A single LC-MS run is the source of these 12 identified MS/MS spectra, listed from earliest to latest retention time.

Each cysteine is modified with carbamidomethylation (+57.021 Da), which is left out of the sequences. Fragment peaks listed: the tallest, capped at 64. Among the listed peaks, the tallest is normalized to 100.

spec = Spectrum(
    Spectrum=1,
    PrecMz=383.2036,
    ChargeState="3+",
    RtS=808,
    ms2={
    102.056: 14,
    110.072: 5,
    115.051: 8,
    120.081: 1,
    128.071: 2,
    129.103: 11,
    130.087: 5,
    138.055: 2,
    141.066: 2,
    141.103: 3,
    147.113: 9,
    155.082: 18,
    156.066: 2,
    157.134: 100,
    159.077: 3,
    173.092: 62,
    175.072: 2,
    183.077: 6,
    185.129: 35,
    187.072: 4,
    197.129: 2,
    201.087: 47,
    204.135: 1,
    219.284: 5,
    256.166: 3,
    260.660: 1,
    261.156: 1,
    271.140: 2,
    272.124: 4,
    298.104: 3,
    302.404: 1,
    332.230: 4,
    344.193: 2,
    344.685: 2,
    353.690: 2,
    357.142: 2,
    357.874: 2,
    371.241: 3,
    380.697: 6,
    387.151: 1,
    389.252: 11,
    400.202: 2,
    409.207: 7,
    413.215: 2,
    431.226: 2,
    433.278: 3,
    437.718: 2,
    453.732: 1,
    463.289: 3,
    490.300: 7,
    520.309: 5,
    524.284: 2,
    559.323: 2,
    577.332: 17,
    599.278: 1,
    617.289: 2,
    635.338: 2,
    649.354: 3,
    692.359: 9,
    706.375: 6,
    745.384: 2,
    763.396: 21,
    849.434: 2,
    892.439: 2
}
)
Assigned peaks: y1 +K = 147.113; y2 +K[GG] = 389.252; y3 +T = 490.300; y4 +S = 577.332; y5 +D = 692.359; y6 +A = 763.396; y7 +E = 892.439; b2 +AL = 185.129; b3 +A = 256.166; y1-H2O = 129.103; y1-NH3 = 130.087; y2-H2O = 371.241; y4-H2O = 559.323; y6-H2O = 745.384; y7-H2O 2+ = 437.718; a2 = 157.134; AD-CO internal = 159.077; AE-CO internal = 173.092; AE-H2O internal = 183.077; AD internal = 187.072; AE internal = 201.087; AEA internal = 272.124; TK[GG] internal = 344.193; AEAD internal = 387.151; STK[GG]-H2O internal = 413.215; STK[GG] internal = 431.226; immonium E = 102.056
Candidate: ALAEADSTK[GG]K
ID confidence: 99%
Calculated mass: 1146.5881 Da; Precursor error: +0.8 ppm; Source protein: Zinc finger and BTB domain-containing protein 3 (ZBTB3, Q9H5J0); Organism: Homo sapiens

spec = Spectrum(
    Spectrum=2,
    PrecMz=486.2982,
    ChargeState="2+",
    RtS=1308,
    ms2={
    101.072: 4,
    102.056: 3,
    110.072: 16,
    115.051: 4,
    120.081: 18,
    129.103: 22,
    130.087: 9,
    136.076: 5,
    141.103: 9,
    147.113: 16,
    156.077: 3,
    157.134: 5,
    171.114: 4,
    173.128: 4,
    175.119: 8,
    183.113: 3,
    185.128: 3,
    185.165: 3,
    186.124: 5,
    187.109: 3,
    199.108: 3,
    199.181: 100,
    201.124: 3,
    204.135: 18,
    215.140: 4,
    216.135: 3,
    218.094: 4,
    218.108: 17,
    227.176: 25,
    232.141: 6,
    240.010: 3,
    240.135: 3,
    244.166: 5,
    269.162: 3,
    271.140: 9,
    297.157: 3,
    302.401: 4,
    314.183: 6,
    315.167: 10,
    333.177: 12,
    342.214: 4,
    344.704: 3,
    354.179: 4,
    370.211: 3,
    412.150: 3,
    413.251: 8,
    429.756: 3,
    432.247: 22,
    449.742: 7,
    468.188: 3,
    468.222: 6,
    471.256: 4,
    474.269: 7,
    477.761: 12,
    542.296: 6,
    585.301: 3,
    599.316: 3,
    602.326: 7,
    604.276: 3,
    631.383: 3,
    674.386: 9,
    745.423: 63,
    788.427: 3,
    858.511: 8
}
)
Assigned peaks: y1 +K = 147.113; y2 +G = 204.135; y3 +E = 333.177; y4 +V = 432.247; y5 +K[GG] = 674.386; y6 +A = 745.423; y7 +I = 858.511; y7 2+ = 429.756; b2 +LI = 227.176; y1-H2O = 129.103; y1-NH3 = 130.087; y2-H2O = 186.124; y2-NH3 = 187.109; y3-H2O = 315.167; a2 = 199.181; IA-CO internal = 157.134; IA internal = 185.128; AK[GG] internal = 314.183; K[GG]V internal = 342.214; AK[GG]V internal = 413.251; K[GG]VE internal = 471.256; AK[GG]VE internal = 542.296; immonium E = 102.056
Candidate: LIAK[GG]VEGK
ID confidence: 99%
Calculated mass: 970.5811 Da; Precursor error: +0.7 ppm; Source protein: Eukaryotic translation initiation factor 5 (EIF5, P55010); Organism: Homo sapiens

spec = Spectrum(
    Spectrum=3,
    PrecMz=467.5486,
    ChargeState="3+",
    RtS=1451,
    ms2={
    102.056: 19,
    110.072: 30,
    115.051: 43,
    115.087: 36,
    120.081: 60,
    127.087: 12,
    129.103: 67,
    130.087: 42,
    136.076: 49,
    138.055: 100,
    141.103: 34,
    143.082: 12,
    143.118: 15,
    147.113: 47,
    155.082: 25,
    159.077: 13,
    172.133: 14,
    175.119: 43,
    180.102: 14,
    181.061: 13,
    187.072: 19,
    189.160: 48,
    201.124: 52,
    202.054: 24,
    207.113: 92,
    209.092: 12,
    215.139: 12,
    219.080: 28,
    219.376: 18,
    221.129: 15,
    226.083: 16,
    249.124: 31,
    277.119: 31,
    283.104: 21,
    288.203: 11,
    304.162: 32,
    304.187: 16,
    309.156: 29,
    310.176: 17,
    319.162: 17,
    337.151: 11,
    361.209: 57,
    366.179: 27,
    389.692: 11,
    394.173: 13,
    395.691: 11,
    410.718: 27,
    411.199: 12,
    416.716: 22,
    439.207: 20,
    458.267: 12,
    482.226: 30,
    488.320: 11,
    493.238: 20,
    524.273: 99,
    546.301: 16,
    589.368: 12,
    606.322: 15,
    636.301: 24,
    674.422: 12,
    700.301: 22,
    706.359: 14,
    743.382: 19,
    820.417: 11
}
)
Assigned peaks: y1 +R = 175.119; y2 +E = 304.162; y3 +K[GG] = 546.301; b2 +AM[Oxidation] = 219.080; y5-CH4SO = 743.382; b2-CH4SO = 155.082; immonium E = 102.056; immonium F = 120.081
Candidate: AM[Oxidation]FEVNM[Oxidation]K[GG]ER
ID confidence: 90%
Calculated mass: 1399.6224 Da; Precursor error: +1.1 ppm; Source protein: Kelch repeat and BTB domain-containing protein 3 (KBTBD3, Q8NAB2); Organism: Homo sapiens

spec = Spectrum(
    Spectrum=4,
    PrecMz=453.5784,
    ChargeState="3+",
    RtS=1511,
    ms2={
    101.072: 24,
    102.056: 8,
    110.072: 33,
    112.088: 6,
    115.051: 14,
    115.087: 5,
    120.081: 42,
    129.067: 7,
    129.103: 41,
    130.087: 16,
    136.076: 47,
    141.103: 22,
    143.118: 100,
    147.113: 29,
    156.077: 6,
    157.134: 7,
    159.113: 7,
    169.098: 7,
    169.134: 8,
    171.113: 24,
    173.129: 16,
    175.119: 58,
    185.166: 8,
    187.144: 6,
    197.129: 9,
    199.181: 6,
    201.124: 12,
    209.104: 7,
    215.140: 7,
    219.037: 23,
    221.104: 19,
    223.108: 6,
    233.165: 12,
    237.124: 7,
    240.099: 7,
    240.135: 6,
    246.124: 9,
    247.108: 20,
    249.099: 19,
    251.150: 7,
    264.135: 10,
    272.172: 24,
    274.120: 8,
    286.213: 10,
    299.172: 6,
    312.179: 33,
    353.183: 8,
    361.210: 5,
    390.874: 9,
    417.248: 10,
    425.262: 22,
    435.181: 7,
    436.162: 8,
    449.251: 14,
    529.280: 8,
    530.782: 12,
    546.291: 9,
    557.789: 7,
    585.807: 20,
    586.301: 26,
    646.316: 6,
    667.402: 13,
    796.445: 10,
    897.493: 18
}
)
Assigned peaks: y1 +R = 175.119; y2 +H = 312.179; y3 +L = 425.262; y4 +K[GG] = 667.402; y5 +E = 796.445; y6 +T = 897.493; y6 2+ = 449.251; y7 2+ +Y = 530.782; b2 +AV = 171.113; b3 +Q = 299.172; y8-H2O 2+ = 585.807; y8-NH3 2+ = 586.301; a2 = 143.118; LH internal = 251.150; immonium Q = 101.072; immonium E = 102.056; immonium H = 110.072; immonium R-NH3 = 112.088; immonium Y = 136.076
Candidate: AVQYTEK[GG]LHR
ID confidence: 99%
Calculated mass: 1357.7102 Da; Precursor error: +2.3 ppm; Source protein: Mitochondrial import inner membrane translocase subunit Tim21 (TIMM21, Q9BVV7); Organism: Homo sapiens

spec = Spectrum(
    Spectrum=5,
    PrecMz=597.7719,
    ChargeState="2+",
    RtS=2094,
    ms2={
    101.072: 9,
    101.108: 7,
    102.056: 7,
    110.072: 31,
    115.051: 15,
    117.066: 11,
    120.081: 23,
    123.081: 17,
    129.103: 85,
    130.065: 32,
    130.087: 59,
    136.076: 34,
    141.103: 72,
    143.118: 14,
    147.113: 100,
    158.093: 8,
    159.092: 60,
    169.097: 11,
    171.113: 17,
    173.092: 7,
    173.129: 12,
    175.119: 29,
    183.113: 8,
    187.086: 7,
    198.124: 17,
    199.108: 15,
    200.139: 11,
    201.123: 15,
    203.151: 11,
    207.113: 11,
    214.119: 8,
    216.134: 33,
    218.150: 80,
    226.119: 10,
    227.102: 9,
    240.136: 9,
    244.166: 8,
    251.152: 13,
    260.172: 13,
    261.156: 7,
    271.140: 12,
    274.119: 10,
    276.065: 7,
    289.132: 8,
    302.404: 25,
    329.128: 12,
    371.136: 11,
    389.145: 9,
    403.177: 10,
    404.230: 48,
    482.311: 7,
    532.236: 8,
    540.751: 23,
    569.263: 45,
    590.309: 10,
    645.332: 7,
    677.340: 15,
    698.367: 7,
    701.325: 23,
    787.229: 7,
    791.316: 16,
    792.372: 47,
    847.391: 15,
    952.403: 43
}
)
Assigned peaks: y1 +K = 147.113; y2 +A = 218.150; y3 +W = 404.230; y4 +W = 590.309; y5 +S = 677.340; y6 +D = 792.372; y7 +C = 952.403; b2 +K[GG]C = 403.177; b5 +DSW = 791.316; y1-H2O = 129.103; y1-NH3 = 130.087; y2-H2O = 200.139; y2-NH3 = 201.123; DSW-H2O internal = 371.136; DSW internal = 389.145; immonium K = 101.108; immonium W = 159.092
Candidate: K[GG]CDSWWAK
ID confidence: 99%
Calculated mass: 1193.5288 Da; Precursor error: +0.4 ppm; Source protein: DNA-dependent protein kinase catalytic subunit (PRKDC, P78527); Organism: Homo sapiens

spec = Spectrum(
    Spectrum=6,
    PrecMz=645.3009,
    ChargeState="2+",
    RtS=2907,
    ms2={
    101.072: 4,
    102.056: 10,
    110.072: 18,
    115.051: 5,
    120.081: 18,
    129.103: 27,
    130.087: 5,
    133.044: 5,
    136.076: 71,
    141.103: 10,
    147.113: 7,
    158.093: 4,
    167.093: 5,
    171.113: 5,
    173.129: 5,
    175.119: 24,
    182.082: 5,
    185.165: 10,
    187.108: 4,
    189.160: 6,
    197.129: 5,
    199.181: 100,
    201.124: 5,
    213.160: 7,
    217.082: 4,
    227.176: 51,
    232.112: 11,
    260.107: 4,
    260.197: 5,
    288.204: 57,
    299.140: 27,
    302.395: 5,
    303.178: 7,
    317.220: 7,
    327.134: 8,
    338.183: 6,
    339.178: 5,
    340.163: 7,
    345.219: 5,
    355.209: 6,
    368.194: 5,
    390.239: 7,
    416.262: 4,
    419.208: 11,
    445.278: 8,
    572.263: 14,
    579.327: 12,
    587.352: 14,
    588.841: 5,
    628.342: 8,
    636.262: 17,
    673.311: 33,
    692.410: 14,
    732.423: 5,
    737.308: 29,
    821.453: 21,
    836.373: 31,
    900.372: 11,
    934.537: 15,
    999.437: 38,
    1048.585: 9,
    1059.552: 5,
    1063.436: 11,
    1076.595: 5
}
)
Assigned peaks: y1 +R = 175.119; y3 +PM[Oxidation] = 419.208; y5 +GC = 636.262; y6 +T = 737.308; y7 +Y = 900.372; y8 +Y = 1063.436; b2 +LI = 227.176; b3 +Y = 390.239; y1-NH3 = 158.093; y3-CH4SO = 355.209; y5-CH4SO = 572.263; y6-CH4SO = 673.311; y7-CH4SO = 836.373; y8-CH4SO = 999.437; a2 = 199.181; immonium C(cam) = 133.044; immonium Y = 136.076
Candidate: LIYYTGCPM[Oxidation]R
ID confidence: 90%
Calculated mass: 1288.5944 Da; Precursor error: -5.6 ppm; Source protein: FERM domain-containing protein 6 (FRMD6, Q96NE9); Organism: Homo sapiens

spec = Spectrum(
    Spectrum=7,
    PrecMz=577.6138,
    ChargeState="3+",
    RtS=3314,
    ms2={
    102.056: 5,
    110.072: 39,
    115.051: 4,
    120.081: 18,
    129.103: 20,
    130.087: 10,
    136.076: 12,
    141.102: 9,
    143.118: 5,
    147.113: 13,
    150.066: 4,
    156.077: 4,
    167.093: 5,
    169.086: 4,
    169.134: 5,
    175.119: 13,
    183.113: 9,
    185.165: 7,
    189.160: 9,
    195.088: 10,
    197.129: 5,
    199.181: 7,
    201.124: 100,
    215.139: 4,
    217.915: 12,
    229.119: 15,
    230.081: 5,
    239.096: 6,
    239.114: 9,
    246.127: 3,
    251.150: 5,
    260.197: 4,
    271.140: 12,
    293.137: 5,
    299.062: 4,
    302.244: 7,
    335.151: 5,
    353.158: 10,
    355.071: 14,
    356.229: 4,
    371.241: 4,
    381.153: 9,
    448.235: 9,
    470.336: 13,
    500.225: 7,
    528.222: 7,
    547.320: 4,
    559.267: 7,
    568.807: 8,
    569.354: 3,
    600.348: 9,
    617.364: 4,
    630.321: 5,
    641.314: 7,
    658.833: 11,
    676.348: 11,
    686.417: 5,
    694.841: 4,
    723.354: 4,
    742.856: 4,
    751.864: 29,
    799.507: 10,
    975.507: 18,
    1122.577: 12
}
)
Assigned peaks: y1 +R = 175.119; y2 +C = 335.151; y3 +L = 448.235; y5 +VE = 676.348; y7 +GK[GG] = 975.507; y8 +F = 1122.577; y9 2+ +H = 630.321; y10 2+ +G = 658.833; y11 2+ +E = 723.354; y12 2+ +G = 751.864; b2 +DL = 229.119; y4-H2O = 559.267; y12-H2O 2+ = 742.856; a2 = 201.124; GH-CO internal = 167.093; GH internal = 195.088; GEGH internal = 381.153; immonium E = 102.056; immonium H = 110.072; immonium F = 120.081
Candidate: DLGEGHFGK[GG]VELCR
ID confidence: 99%
Calculated mass: 1729.8206 Da; Precursor error: -0.6 ppm; Source protein: Tyrosine-protein kinase JAK1 (JAK1, P23458); Organism: Homo sapiens

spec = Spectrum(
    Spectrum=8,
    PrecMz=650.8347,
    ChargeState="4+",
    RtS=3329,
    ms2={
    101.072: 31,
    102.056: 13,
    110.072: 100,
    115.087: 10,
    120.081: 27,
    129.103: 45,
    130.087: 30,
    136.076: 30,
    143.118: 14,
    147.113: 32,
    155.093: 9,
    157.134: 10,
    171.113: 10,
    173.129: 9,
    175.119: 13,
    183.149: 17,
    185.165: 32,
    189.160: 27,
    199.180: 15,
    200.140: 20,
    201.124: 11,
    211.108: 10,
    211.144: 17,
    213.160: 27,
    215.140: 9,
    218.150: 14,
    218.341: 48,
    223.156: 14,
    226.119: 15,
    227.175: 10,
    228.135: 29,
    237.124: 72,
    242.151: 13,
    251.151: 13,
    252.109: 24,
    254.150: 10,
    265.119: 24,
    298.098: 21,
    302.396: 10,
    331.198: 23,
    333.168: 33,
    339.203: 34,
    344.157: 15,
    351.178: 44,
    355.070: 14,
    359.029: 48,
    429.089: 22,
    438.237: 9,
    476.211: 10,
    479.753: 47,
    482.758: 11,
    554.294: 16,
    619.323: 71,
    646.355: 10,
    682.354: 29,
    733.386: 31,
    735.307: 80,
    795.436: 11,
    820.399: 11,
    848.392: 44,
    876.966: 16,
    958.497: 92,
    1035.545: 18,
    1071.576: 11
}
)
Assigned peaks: y1 +K = 147.113; y2 +A = 218.150; y5 +GK[GG]E = 646.355; y6 +S = 733.386; y8 +PQ = 958.497; y8 2+ = 479.753; y9 +L = 1071.576; y15 2+ = 876.966; b2 +HN = 252.109; b3 +V = 351.178; b7 = 735.307; b8 +L = 848.392; y1-H2O = 129.103; y1-NH3 = 130.087; y2-H2O = 200.140; y2-NH3 = 201.124; b3-H2O = 333.168; a8 = 820.399; PLQ internal = 339.203; QSQ internal = 344.157; PLQSQ internal = 554.294; PLQSQQ internal = 682.354; immonium Q = 101.072; immonium E = 102.056; immonium H = 110.072
Candidate: HNVPDDGLPLQSQQLPQSGK[GG]EAK
ID confidence: 90%
Calculated mass: 2599.2990 Da; Precursor error: +4.1 ppm; Source protein: Tuftelin-interacting protein 11 (TFIP11, Q9UBB9); Organism: Homo sapiens

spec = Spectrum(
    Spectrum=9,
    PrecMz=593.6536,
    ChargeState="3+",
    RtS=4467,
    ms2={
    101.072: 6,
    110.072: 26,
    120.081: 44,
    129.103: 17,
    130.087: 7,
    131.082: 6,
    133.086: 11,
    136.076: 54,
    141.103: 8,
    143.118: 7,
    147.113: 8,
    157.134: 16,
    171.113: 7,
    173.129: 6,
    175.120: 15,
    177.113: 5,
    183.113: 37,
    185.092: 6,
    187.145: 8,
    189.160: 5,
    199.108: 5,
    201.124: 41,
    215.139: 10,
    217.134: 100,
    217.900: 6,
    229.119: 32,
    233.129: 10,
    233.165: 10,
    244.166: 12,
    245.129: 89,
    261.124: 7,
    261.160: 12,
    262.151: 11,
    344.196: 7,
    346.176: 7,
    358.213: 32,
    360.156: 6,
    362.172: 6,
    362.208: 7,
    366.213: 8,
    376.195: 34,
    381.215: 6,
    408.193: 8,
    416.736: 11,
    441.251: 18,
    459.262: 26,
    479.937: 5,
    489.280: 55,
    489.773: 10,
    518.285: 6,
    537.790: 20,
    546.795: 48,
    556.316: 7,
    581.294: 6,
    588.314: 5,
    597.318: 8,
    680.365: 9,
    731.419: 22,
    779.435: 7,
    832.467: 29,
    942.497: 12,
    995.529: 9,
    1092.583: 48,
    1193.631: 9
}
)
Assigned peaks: y1 +R = 175.120; y2 +S = 262.151; y3 +N = 376.195; y4 +I = 489.280; y5 +K[GG] = 731.419; y5 2+ = 366.213; y6 +T = 832.467; y6 2+ = 416.736; y7 +Y = 995.529; y8 +P = 1092.583; y8 2+ = 546.795; y9 +T = 1193.631; y9 2+ = 597.318; b2 +LD = 229.119; y8-H2O 2+ = 537.790; y9-H2O 2+ = 588.314; a2 = 201.124; TP-CO internal = 171.113; LT-CO internal = 187.145; TP internal = 199.108; LT internal = 215.139; PF-CO internal = 217.134; PY-CO internal = 233.129; FL-CO internal = 233.165; PF internal = 245.129; PY internal = 261.124; FL internal = 261.160; TK[GG] internal = 344.196; PFL internal = 358.213; DPF internal = 360.156; TPY internal = 362.172; FLT internal = 362.208; PFLT internal = 459.262; PFLTP internal = 556.316; immonium F = 120.081; immonium Y = 136.076
Candidate: LDPFLTPYTK[GG]INSR
ID confidence: 99%
Calculated mass: 1777.9363 Da; Precursor error: +1.5 ppm; Source protein: LINE-1 retrotransposable element ORF2 protein (O00370); Organism: Homo sapiens

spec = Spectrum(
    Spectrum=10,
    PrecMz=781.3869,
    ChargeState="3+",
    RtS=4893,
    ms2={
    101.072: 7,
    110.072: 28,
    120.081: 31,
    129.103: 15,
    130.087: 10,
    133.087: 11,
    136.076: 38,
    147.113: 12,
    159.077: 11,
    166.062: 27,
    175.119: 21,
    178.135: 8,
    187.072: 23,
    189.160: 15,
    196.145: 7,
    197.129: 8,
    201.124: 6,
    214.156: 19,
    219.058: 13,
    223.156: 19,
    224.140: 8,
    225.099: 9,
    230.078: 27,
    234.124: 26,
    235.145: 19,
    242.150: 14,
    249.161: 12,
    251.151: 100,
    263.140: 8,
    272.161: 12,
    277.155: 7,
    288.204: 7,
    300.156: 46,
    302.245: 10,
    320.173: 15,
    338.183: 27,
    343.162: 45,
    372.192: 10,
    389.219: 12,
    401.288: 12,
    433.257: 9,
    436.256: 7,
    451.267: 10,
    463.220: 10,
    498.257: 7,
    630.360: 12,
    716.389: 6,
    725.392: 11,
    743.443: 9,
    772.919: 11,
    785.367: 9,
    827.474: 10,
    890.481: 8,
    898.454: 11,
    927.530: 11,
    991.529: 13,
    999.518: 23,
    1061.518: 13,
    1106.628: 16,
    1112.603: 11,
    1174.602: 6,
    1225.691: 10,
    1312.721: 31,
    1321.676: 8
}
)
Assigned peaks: y1 +R = 175.119; y2 +L = 288.204; y3 +L = 401.288; y5 +ND = 630.360; y6 +L = 743.443; y7 +M[Oxidation] = 890.481; y8 +T = 991.529; b2 +DA = 187.072; b3 +I = 300.156; b4 +Y = 463.220; y8-CH4SO = 927.530; a2 = 159.077; a3 = 272.161; GGD internal = 230.078; LND internal = 343.162; immonium F = 120.081; immonium Y = 136.076
Candidate: DAIYVFGGDNGK[GG]TM[Oxidation]LNDLLR
ID confidence: 99%
Calculated mass: 2341.1372 Da; Precursor error: +0.7 ppm; Source protein: Leucine-zipper-like transcriptional regulator 1 (LZTR1, Q8N653); Organism: Homo sapiens
Likely also present: QLFLYLSAEYSTK (2+), giving y1 = 147.113; b2 = 242.150; b3 = 389.219; y4 = 498.257; y7 = 785.367; y8 = 898.454; y9 = 1061.518; y10 = 1174.602; y11 = 1321.676

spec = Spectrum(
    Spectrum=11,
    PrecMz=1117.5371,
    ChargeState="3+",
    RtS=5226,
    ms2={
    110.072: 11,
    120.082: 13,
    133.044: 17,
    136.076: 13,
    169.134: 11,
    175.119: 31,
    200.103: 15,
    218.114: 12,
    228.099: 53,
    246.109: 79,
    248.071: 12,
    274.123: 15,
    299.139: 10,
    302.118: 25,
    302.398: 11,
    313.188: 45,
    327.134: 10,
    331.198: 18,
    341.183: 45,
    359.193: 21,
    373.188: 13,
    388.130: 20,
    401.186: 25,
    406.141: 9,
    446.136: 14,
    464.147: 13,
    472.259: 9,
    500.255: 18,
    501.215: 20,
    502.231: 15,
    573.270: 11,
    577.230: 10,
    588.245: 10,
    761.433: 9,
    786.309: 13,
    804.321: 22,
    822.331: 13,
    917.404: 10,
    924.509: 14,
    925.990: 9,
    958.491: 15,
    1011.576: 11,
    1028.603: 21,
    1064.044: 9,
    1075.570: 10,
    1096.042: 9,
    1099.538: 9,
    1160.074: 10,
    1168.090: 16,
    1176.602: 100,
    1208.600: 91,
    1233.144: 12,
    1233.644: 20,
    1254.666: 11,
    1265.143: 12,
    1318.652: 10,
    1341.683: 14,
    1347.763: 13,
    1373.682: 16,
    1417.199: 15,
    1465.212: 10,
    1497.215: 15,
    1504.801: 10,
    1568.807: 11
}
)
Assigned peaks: y1 +R = 175.119; y8 = 1075.570; y10 +NE = 1318.652; y12 +HL = 1568.807; y18 2+ = 1096.042; y20 2+ +GA = 1160.074; y21 2+ +P = 1208.600; y22 2+ +L = 1265.143; b3 +SGT = 246.109; b4 +I = 359.193; b8 = 822.331; y6-CH4SO = 761.433; y8-CH4SO = 1011.576; y10-CH4SO = 1254.666; y12-CH4SO = 1504.801; y18-CH4SO 2+ = 1064.044; y21-CH4SO 2+ = 1176.602; y22-CH4SO 2+ = 1233.144; b3-H2O = 228.099; b4-H2O = 341.183; b5-H2O = 501.215; b6-H2O = 588.245; b8-H2O = 804.321; b9-H2O = 917.404; a3 = 218.114; a4 = 331.198; AAG internal = 200.103; CS internal = 248.071; IC internal = 274.123; PGAF internal = 373.188; CSSE internal = 464.147; PGAFE internal = 502.231; PGAFEA internal = 573.270; immonium H = 110.072; immonium F = 120.082; immonium C(cam) = 133.044; immonium Y = 136.076; y22-CH4SO 2+ iso1 = 1233.644
Candidate: SGTICSSELPGAFEAAGFHLNEHLYNM[Oxidation]IIR
ID confidence: 90%
Calculated mass: 3349.5860 Da; Precursor error: +1.0 ppm; Source protein: Calpain small subunit 1 (CAPNS1, P04632); Organism: Homo sapiens

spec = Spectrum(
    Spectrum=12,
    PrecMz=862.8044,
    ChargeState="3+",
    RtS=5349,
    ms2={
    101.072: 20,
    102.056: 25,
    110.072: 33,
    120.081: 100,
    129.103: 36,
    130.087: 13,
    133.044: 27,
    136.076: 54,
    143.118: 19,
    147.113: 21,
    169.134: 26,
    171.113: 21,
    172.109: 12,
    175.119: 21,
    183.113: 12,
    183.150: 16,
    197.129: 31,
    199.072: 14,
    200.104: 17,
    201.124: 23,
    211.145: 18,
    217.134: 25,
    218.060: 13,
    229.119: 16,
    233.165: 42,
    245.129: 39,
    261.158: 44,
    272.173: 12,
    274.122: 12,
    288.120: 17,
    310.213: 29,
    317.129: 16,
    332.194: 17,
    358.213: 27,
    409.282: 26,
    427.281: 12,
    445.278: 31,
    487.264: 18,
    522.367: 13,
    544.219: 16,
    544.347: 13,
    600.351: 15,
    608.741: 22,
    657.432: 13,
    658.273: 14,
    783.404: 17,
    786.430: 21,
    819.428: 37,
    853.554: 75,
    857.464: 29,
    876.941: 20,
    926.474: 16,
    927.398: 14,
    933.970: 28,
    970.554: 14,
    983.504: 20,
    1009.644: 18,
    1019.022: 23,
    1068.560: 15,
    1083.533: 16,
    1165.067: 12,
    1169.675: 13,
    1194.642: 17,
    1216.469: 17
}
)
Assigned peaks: y1 +K = 147.113; y2 +N = 261.158; y3 +A = 332.194; y4 +L = 445.278; y5 +V = 544.347; y6 +L = 657.432; y8 +PV = 853.554; y8 2+ = 427.281; y10 +GV = 1009.644; y11 +C = 1169.675; b2 +QA = 200.104; y1-H2O = 129.103; y1-NH3 = 130.087; a1 = 101.072; a2 = 172.109; SEA internal = 288.120; PVL internal = 310.213; CGV internal = 317.129; VPVL internal = 409.282; PVLVL internal = 522.367; immonium E = 102.056; immonium F = 120.081; immonium C(cam) = 133.044
Candidate: QAFEK[GG]VVTSEALCGVPVLVLANK
ID confidence: 90%
Calculated mass: 2585.3887 Da; Precursor error: +1.0 ppm; Source protein: ADP-ribosylation factor-related protein 1 (ARFRP1, Q13795); Organism: Homo sapiens
Likely also present: ANEFHDVNCEVVAVSVDSHFSHLAWINTPR (4+), giving y1 = 175.119; y2 = 272.173; y4 = 487.264; y5 = 600.351; y6 = 786.430; y7 = 857.464; b8 = 927.398; y8 = 970.554; y10 = 1194.642; b10 = 1216.469

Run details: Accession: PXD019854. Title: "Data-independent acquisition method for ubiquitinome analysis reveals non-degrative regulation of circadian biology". Sampled organism(s): Homo sapiens. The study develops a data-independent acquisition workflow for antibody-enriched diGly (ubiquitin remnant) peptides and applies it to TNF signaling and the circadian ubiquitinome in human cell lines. Experimental condition: strain: U2OS; material: cells; treatment: MG132 (proteasome inhibitor); dose: 10 µM; time: 4 h; medium: DMEM with 10% fetal bovine serum; extract: diGly (K-ε-GG) antibody enrichment; fraction: pool P1. The protease here was trypsin. Spectra were acquired by HCD fragmentation; the instrument was Q Exactive.